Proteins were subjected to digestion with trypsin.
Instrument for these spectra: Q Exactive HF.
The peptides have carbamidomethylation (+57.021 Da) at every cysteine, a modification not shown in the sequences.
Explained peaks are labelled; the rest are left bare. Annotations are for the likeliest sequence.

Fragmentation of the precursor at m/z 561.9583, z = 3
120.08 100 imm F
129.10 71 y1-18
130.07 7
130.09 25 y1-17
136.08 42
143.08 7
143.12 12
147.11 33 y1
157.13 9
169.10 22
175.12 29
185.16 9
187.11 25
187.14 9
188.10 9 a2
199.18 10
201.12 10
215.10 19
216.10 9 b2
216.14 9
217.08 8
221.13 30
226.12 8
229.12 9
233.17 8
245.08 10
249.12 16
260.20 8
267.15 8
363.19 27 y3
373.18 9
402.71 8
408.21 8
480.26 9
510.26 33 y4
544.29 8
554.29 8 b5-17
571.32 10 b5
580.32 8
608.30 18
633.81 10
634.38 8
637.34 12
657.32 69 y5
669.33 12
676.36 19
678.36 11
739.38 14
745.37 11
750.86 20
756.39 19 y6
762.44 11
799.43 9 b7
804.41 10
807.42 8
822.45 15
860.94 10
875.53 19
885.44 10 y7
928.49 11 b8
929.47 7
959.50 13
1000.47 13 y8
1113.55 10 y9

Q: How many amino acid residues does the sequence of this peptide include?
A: 14 amino acid residues.

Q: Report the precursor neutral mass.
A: Neutral mass = 3 × (m/z − 1.00728) = 1682.853 Da.

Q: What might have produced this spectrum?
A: NTNKLLDEVFFSEK, 99%

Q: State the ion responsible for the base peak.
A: m/z 120.08 is due to imm F, that is, the immonium ion of phenylalanine.

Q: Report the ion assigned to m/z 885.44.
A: m/z 885.44 is labelled y7, which refers to the last 7 residues (EVFFSEK), charge 1+.